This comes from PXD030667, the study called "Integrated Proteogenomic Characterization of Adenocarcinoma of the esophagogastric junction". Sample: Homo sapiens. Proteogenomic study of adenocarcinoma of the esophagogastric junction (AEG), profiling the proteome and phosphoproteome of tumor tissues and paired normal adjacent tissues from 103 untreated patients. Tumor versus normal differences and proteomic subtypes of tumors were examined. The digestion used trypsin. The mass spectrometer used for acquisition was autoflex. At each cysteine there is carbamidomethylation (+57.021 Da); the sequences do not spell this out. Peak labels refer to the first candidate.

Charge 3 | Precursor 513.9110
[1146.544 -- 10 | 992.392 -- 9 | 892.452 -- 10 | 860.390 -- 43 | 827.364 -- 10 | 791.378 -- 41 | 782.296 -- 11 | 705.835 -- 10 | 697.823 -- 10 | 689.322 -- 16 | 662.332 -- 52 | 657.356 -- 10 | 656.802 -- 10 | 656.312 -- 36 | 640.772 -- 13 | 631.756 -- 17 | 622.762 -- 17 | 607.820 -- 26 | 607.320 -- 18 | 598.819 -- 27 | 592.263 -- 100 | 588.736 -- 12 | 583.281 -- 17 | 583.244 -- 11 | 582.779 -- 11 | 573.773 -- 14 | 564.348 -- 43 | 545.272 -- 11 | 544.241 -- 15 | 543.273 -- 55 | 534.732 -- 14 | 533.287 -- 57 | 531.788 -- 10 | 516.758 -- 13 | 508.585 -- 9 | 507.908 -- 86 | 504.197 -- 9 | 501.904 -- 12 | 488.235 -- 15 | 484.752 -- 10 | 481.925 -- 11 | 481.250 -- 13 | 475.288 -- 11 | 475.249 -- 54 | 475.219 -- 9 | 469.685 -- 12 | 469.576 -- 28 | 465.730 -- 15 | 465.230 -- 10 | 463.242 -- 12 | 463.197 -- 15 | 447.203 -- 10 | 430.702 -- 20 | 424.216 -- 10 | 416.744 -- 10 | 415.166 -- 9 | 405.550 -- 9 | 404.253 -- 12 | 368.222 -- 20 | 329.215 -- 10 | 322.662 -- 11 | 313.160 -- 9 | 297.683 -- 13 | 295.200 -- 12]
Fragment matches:
404.253 y4
533.287 y5
662.332 y6
791.378 y7
592.263 y10 2+
656.312 y11 2+
705.835 y12 2+
640.772 b11 2+
322.662 y6-H2O 2+
534.732 y9-H2O 2+
543.273 y10-H3PO4 2+
607.320 y11-H3PO4 2+
564.348 b5-H2O
860.390 b7-H2O
430.702 b7-H2O 2+
588.736 b10-NH3 2+
329.215 a3
481.250 p-H3PO4 3+
507.908 p-H2O 3+
607.820 y11-H3PO4 2+ iso1
Top hit: EVKPKS[+79.9663]EEEGSLK 99%
Error: -7.6 ppm; Backbone bonds with an ion: 8 of 12; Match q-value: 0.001; From protein: Carbonic anhydrase 9 (CA9, Q16790); Position in protein: 97-109; Species: Homo sapiens; Cleavage: one end was not made by the enzyme; Order not fixed by the main ion series: P4-S6, G10-S11, L12-K13